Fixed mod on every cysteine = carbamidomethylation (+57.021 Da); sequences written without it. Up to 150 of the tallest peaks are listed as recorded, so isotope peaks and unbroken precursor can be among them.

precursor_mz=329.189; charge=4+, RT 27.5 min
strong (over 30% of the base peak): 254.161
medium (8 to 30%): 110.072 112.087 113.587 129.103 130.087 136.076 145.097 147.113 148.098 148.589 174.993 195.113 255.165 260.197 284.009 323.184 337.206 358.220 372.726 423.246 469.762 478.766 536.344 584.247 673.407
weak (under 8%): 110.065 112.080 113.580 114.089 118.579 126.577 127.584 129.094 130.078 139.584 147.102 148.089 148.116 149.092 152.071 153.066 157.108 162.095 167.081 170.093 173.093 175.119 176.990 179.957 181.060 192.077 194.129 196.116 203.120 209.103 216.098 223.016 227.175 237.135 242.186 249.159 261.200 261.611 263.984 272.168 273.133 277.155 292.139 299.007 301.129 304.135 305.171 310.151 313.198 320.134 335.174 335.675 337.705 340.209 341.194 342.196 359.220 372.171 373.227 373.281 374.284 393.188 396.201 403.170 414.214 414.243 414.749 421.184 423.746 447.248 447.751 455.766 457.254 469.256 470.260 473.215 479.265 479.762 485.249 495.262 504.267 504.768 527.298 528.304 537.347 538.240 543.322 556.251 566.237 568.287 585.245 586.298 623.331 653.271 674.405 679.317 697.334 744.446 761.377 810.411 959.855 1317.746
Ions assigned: Imm-H (110.07) | Imm-R-17 (112.09) | b2-18^2+ (118.58) | b2^2+ (127.58) | y1-18 (129.10) | y1-17 (130.09) | Imm-Y (136.08) | int TA-28 (145.10) | y1 (147.11) | y1 13C (148.12) | b3-18^2+ (162.10) | int TA (173.09) | int AH (209.10) | int SQ (216.10) | int IL (227.18) | b2-17 (237.14) | y2-18 (242.19) | int YI-28 (249.16) | b2 (254.16) | b2 13C (255.17) | y2 (260.20) | y2 13C (261.20) | int HY-28 (273.13) | int YI (277.16) | int TAH-18 (292.14) | int HY (301.13) | int TAH (310.15) | a3 (313.20) | b3-18 (323.18) | y5^2+ (337.21) | y5^2+ 13C (337.71) | b3 (341.19) | b3 13C (342.20) | y6^2+ (372.73) | y6^2+ 13C (373.23) | y3 (373.28) | y3 13C (374.28) | int HYI (414.21) | y7-18^2+ (414.24) | y7-18^2+ 13C (414.75) | y7^2+ (423.25) | y7^2+ 13C (423.75) | b4 (469.26) | int TAHY (473.22) | y8-17^2+ (478.77) | y8-17^2+ 13C (479.27) | y8-17^2+ 13C2 (479.76) | int AHYI (485.25) | int HYIL (527.30) | int HYIL 13C (528.30) | y4 (536.34) | y4 13C (537.35) | b6-18 (623.33) | y5 (673.41) | y5 13C (674.41) | y6 (744.45) | b7-17 (761.38)
Best hit: RPSQTAHYILK
Assignment confidence: secure, 99%
Alternative assignments: none found
Modified residues: none
Matched intensity: 65%
Bonds covered: 9 of 10
Taxon: Homo sapiens

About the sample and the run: Species: Homo sapiens. The protease used was trypsin. The experiment used HCD for fragmentation.